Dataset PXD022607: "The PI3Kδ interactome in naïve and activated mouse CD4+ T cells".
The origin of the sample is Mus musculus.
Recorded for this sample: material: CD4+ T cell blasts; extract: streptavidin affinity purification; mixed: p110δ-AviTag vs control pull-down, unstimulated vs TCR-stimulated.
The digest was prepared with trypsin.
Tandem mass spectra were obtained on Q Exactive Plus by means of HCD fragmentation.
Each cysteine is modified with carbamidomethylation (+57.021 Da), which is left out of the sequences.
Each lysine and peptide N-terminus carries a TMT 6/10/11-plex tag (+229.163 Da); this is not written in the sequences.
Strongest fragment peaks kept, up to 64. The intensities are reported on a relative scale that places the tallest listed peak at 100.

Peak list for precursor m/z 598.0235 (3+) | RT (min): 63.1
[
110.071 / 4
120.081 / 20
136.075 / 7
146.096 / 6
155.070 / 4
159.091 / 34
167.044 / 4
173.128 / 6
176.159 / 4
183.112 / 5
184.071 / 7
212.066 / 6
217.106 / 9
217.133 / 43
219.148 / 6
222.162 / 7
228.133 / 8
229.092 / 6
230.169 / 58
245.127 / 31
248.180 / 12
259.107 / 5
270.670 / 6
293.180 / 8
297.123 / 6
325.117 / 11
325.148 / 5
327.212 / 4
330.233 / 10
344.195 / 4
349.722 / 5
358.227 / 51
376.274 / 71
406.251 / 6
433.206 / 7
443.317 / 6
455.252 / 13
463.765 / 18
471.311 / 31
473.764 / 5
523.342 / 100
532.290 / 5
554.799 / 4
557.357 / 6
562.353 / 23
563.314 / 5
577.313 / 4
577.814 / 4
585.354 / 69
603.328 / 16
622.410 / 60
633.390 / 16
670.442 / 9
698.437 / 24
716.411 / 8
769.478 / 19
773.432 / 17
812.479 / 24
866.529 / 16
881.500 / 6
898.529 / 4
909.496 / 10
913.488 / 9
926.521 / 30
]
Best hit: QININNPFVFK
Match probability: 90%
Chemical formula: C79[13C]8H136N18[15N]2O20 | Calculated monoisotopic mass: 1791.0449 Da | Mass error: +2.1 ppm | Share of listed intensity explained: 68% | Backbone bonds with an ion: 10 of 10 | Source protein: Cleavage and polyadenylation specificity factor subunit 3 (Cpsf3, Q9QXK7) | Precursor neutral mass: 1791.049 Da | Stretches of unproven order: none
Labelled peaks:
523.34 → y2
376.27 → y1
585.35 → b3
622.41 → y3
230.17 → cleaved tag
358.23 → b1
217.13 → int(PF-CO)
471.31 → b2
245.13 → int(PF)
926.52 → b6
812.48 → b5
698.44 → b4
120.08 → Imm-F
769.48 → y4
866.53 → y5
330.23 → a1
909.50 → b6-NH3
670.44 → a4
228.13 → int(IN)
443.32 → a2
557.36 → a3
229.09 → int(NN)
898.53 → a6
344.20 → int(PFV)